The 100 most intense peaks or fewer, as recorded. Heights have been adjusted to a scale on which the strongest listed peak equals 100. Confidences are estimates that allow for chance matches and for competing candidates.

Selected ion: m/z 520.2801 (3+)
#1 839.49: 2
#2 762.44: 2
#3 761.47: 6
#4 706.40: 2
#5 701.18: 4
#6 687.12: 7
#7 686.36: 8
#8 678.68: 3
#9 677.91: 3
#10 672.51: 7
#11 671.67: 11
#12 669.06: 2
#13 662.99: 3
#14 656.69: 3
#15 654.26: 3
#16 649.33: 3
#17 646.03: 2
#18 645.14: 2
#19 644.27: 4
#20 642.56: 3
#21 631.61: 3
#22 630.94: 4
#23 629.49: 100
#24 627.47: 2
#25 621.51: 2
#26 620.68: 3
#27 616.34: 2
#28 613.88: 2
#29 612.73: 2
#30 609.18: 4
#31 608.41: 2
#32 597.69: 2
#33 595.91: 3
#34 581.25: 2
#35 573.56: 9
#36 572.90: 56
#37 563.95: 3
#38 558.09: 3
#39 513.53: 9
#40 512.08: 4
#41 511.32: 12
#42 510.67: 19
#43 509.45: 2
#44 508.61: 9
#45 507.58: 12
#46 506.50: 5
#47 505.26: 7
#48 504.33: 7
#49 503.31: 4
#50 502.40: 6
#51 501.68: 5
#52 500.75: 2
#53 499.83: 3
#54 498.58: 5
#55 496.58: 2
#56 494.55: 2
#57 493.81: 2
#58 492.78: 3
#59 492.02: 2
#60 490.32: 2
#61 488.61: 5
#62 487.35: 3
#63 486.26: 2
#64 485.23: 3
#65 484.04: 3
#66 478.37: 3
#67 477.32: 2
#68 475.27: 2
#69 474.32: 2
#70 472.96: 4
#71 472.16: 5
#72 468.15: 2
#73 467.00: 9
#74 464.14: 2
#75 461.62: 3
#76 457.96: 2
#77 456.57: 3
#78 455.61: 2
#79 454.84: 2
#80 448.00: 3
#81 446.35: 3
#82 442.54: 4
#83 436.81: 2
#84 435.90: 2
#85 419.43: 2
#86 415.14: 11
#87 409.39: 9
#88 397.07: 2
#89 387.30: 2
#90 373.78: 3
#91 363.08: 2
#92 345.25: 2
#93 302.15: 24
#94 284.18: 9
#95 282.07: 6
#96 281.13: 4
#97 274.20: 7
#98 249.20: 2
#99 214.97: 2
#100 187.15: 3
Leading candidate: DWLLVDADGKTLGR
Confidence: secure
Chemical formula: C69H111N19O22
Precursor error: +2.2 ppm
Matched intensity: 42%
Measured neutral mass: 1557.818 Da
Ions assigned: b2-H2O 284.18, b2 302.15, y8++ 409.39, b3 415.14, y4 446.35, y9++ 467.00, y10-H2O++ or y10-NH3++ 507.58, y11++ 572.90, b5 627.47, y12++ 629.49

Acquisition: Organisms in this study: Bathymodiolus thermophilus and Bathymodiolus azoricus. The sample: material: gill tissue. Proteolysis: trypsin. Fragment tolerance: 0.5 m/z.